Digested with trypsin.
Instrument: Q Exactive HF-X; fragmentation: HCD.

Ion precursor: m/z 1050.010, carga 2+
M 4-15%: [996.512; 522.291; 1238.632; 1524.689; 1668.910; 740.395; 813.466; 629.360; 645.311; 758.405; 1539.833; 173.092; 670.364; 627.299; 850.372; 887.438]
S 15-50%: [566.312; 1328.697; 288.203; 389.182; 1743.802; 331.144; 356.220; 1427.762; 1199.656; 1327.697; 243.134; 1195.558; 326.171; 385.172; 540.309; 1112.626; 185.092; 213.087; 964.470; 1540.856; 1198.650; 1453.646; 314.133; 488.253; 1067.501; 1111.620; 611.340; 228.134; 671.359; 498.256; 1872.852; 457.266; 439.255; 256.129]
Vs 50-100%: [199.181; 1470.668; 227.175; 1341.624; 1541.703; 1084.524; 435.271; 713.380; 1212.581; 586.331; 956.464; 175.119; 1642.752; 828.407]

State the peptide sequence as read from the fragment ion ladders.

The precursor, m/z 1050.010 with charge state 2+, has neutral mass 2098.005 Da.

Series: y; read from: C-terminus; start: water plus a proton (19.018):
y1 175.119: +156.101 = R
y2 288.203: +113.084 = L/I
y3 435.271: +147.068 = F
y4 566.312: +131.041 = M
y5 713.380: +147.068 = F
y6 828.407: +115.027 = D
y7 956.464: +128.057 = Q
y8 1084.524: +128.060 = Q
y9 1212.581: +128.057 = Q
y10 1341.624: +129.043 = E
y11 1470.668: +129.044 = E
y12 1541.703: +71.035 = A
y13 1642.752: +101.049 = T
y14 1743.802: +101.050 = T
y15 1872.852: +129.050 = E
From the last y ion to the intact peptide (MH+): 226.16 = tentatively L/I + L/I

Reading from the N-terminal end, the b series starts at a proton (1.007):
b2 227.175: +226.168 = tentatively L/I + L/I
b3 356.220: +129.045 = E
b4 457.266: +101.046 = T
b? 887.438: +430.172 = unidentified residues

The steps fix <gap 226.168>ETTAEEQQQDFMFLR, where a mass stands for residues that they leave open. L is written for L/I.

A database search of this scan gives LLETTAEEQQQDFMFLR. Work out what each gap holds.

226.168: LL, 226.168 by calculation
Whole peptide: calculated 2098.004 Da, measured 2098.005.

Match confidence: confident, 99%
Marked peaks: 173.092 = int(TA); 175.119 = y1; 199.181 = a2; 227.175 = b2; 243.134 = int(LE); 288.203 = y2; 356.220 = b3; 435.271 = y3; 439.255 = b4-H2O; 457.266 = b4; 566.312 = y4; 611.340 = b6-H2O; 713.380 = y5; 828.407 = y6; 887.438 = b8; 956.464 = y7; 1067.501 = y8-NH3; 1084.524 = y8; 1195.558 = y9-NH3; 1212.581 = y9; 1341.624 = y10; 1453.646 = y11-NH3; 1470.668 = y11; 1524.689 = y12-NH3; 1541.703 = y12; 1642.752 = y13; 1743.802 = y14; 1872.852 = y15